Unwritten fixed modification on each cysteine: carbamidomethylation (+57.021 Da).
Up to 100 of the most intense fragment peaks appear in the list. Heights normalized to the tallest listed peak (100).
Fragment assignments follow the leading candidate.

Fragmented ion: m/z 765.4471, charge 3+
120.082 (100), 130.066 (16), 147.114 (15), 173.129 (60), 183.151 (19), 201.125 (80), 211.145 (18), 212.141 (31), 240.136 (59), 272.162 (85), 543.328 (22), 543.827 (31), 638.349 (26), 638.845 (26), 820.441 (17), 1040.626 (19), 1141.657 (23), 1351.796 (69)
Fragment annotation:
y1 147.114
y10 1040.626
y11 1141.657
y13 1351.796
b2 201.125
b3 272.162
a2 173.129
internal-PL-CO 183.151
internal-PL 211.145
Imm-F 120.082
Candidate sequences:
#1 TVAFIGSGPLPLTSVVLASSHLK, probability 90%
Mods: none | Monoisotopic mass: 2293.3046 Da | Precursor error: +6.5 ppm | Share of listed intensity explained: 68% | Bond coverage: 6 of 22 | Neutral mass: 2293.319 Da

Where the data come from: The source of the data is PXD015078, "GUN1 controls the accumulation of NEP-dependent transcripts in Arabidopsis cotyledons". Taxonomy: Arabidopsis thaliana. Recorded for this sample: strain: Col-0; genotype: wild type; material: seedlings (cotyledons); treatment: lincomycin; time: 6 days after sowing; extract: soluble protein fraction. Digestion protease: trypsin. What were the spectra measured on? Q Exactive.